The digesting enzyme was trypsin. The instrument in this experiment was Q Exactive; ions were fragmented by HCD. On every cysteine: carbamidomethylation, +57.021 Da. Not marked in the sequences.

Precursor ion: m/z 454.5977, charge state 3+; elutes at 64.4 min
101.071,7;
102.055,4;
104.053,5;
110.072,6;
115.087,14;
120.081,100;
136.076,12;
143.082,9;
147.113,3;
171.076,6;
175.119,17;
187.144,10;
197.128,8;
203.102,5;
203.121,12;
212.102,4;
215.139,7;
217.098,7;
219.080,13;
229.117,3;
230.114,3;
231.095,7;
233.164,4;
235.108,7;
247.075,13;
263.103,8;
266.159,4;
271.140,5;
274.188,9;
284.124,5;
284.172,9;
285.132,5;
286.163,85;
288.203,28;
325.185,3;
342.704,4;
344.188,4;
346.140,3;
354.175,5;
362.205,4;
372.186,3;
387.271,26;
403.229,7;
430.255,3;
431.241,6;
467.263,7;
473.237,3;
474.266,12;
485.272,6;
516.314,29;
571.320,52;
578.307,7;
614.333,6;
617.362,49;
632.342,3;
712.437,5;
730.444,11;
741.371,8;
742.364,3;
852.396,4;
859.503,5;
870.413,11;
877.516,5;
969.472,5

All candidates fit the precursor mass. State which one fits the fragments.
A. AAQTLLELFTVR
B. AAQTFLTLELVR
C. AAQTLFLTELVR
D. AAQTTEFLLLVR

Result: C, AAQTLFLTELVR.

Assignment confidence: 99%
Matched peaks:
Imm-Q 101.071
Imm-E 102.055
a2 115.087
Imm-F 120.081
b2 143.082
y1 175.119
int(TL-CO) 187.144
int(TL-H2O) 197.128
int(QT-H2O) 212.102
int(TL) 215.139
int(QT) 230.114
b3 271.140
y2 274.188
b4-H2O 354.175
int(TLF) 362.205
b4 372.186
y3 387.271
y7-H2O++ 430.255
b5-H2O 467.263
b5 485.272
y4 516.314
b6-H2O 614.333
y5 617.362
b6 632.342
y6-H2O 712.437
y6 730.444
y7-H2O 859.503
y7 877.516